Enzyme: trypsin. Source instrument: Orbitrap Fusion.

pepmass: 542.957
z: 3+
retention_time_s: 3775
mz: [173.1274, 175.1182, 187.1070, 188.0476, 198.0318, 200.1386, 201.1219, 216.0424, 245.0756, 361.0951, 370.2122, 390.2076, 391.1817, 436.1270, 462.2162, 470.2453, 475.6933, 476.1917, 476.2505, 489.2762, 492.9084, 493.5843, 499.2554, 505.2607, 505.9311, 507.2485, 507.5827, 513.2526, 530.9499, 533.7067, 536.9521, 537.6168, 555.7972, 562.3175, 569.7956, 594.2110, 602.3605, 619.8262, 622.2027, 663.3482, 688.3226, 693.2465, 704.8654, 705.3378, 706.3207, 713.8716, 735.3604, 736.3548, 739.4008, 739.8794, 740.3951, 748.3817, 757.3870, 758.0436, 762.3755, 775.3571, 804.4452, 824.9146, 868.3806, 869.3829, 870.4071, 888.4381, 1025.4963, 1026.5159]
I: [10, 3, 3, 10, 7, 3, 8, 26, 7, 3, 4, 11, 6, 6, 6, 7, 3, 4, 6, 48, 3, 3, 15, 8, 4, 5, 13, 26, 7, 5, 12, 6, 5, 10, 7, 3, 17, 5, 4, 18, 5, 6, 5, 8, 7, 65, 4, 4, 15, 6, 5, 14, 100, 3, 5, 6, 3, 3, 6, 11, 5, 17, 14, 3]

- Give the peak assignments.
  [(175.1182, "y1 +R"), (390.2076, "y3 +TN"), (489.2762, "y4 +V"), (602.3605, "y5 +I"), (370.2122, "y6²⁺ +H"), (562.3175, "y9²⁺ +RID"), (619.8262, "y10²⁺ +D"), (663.3482, "y11²⁺ +S"), (713.8716, "y12²⁺ +T"), (476.2505, "y12³⁺"), (757.3870, "y13²⁺ +S"), (505.2607, "y13³⁺"), (201.1219, "b2 +LS"), (888.4381, "b8"), (1025.4963, "b9 +H"), (513.2526, "b9²⁺"), (569.7956, "b10²⁺ +I"), (704.8654, "y12-H2O²⁺"), (748.3817, "y13-H2O²⁺"), (173.1274, "a2"), (536.9521, "parent-H2O³⁺")]

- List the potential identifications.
  LSTSDRIDHIVTNR
Conf.: near certain